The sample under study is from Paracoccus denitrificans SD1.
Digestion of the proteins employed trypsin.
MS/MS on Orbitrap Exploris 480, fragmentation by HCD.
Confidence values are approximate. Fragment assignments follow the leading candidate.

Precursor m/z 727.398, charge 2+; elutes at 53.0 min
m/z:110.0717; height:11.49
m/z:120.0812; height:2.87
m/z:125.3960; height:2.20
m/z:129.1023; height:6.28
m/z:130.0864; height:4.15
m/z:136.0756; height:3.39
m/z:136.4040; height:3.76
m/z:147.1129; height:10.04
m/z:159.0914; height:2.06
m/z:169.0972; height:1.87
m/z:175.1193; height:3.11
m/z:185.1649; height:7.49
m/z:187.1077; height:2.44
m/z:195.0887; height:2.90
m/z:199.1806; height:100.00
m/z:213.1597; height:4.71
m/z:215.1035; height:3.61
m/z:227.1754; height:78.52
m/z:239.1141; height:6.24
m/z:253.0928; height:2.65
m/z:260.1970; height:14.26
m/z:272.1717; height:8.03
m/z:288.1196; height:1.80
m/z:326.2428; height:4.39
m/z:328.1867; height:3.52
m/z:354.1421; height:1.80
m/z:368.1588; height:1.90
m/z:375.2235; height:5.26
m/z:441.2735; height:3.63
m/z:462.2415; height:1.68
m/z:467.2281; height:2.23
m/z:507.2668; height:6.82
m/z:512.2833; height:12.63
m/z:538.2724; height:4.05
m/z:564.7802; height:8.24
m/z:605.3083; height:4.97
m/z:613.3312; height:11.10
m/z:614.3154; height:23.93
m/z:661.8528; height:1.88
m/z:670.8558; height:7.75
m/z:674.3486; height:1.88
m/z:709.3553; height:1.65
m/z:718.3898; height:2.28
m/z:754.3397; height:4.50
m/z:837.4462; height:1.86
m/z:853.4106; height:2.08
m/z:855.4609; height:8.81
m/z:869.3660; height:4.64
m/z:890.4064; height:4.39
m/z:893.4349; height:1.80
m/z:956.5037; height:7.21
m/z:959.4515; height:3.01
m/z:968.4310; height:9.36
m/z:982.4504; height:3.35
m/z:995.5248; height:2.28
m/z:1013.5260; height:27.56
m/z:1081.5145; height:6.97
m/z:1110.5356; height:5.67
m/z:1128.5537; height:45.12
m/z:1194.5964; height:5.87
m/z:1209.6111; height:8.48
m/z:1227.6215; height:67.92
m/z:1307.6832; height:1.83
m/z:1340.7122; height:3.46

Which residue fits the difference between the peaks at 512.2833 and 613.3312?
The two peaks differ by 101.0479; this matches threonine (T), residue mass 101.0477.

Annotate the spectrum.
147.1129 (y1 +K); 260.1970 (y2 +L); 375.2235 (y3 +D); 512.2833 (y4 +H); 613.3312 (y5 +T); 855.4609 (y7 +EL); 956.5037 (y8 +T); 1013.5260 (y9 +G); 507.2668 (y9++); 1128.5537 (y10 +D); 564.7802 (y10++); 1227.6215 (y11 +V); 614.3154 (y11++); 1340.7122 (y12 +I); 670.8558 (y12++); 227.1754 (b2 +II); 326.2428 (b3 +V); 441.2735 (b4 +D); 1194.5964 (b11); 1307.6832 (b12 +L); 129.1023 (y1-H2O); 130.0864 (y1-NH3); 837.4462 (y7-H2O); 995.5248 (y9-H2O); 1110.5356 (y10-H2O); 1209.6111 (y11-H2O); 605.3083 (y11-H2O++); 661.8528 (y12-H2O++); 199.1806 (a2); 718.3898 (prec-H2O++); 185.1649 (IV-CO internal); 187.1077 (VD-CO internal); 213.1597 (IV internal); 215.1035 (VD internal); 239.1141 (TH internal); 253.0928 (HD internal); 288.1196 (GTE internal); 328.1867 (IVD internal); 354.1421 (THD internal); 467.2281 (LTHD internal); 110.0717 (Imm-H)

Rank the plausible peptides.
1) IIVDGTELTHDLK - very strong, 99%

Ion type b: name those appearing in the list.
b2, b3, b4, b11 and b12.

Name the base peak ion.
m/z: 199.1806 | Ion: a2 | Description: the first 2 residues (II), charge 1+, minus CO